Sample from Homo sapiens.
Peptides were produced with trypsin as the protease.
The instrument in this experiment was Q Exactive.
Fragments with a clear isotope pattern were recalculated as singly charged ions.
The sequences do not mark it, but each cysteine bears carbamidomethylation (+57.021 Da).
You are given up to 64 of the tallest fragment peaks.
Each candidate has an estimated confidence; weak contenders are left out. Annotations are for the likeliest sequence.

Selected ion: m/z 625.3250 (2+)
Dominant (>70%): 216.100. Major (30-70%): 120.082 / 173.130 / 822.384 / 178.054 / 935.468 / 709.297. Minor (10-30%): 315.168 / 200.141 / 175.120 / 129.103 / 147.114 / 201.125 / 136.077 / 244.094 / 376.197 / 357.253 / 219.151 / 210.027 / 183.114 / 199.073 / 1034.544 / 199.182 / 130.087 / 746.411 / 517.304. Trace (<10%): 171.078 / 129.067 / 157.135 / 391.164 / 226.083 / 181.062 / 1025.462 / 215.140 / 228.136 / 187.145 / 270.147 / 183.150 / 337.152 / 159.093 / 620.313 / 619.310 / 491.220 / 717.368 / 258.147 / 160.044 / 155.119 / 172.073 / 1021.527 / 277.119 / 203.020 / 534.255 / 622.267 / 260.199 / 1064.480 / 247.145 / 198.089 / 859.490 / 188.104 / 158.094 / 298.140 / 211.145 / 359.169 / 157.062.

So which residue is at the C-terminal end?
K = lysine.

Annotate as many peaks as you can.
147.114: y1, 260.199: y2, 517.304: y5, 746.411: y7, 859.490: y8, 244.094: b2, 391.164: b3, 129.103: y1-H2O, 130.087: y1-NH3, 226.083: b2-H2O, 216.100: a2, 120.082: immonium F

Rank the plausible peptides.
NEFLTQGEALK
Confidence: very strong, 99%

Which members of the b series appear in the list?
b2 and b3.

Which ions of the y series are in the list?
y1, y2, y5, y7 and y8.

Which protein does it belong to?
Arf-GAP with Rho-GAP domain, ANK repeat and PH domain-containing protein 2 (ARAP2, Q8WZ64), residues 353 to 363.